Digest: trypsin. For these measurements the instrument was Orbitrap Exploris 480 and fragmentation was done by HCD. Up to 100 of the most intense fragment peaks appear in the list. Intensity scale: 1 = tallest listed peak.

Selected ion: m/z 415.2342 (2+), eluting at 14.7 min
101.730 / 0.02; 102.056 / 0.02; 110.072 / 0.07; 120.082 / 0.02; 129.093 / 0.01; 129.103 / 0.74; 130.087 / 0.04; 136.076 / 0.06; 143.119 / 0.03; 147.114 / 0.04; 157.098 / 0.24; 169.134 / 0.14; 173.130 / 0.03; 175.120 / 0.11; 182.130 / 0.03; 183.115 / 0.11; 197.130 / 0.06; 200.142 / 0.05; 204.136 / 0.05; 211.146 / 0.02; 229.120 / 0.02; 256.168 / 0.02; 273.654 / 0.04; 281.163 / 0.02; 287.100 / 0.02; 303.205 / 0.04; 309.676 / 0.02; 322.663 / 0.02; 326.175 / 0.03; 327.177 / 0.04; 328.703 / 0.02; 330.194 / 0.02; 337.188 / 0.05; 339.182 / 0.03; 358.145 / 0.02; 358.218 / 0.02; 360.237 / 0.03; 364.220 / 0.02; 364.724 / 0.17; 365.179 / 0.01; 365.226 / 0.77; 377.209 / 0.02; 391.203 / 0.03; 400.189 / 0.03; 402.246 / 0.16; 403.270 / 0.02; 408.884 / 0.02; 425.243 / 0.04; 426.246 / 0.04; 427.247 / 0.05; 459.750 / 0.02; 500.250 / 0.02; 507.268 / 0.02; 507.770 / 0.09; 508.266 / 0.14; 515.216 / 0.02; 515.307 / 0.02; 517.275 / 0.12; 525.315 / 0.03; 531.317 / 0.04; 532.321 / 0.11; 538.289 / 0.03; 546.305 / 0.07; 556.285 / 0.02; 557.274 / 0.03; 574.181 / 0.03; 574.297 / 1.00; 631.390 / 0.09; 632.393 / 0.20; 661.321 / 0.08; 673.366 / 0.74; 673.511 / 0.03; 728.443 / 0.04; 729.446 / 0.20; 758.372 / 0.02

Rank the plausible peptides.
{"GVVGDNLR": "almost certain, 98%"}

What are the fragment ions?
[(175.120, "y1"), (402.246, "y3"), (517.275, "y4"), (574.297, "y5"), (673.366, "y6"), (337.188, "y6++"), (157.098, "b2"), (256.168, "b3"), (500.250, "y4-NH3"), (556.285, "y5-H2O"), (557.274, "y5-NH3"), (129.103, "a2"), (287.100, "internal-GDN")]

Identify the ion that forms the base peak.
What appears at m/z 574.297 is y5, namely the last 5 residues (GDNLR), charge 1+.

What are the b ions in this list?
b2 and b3.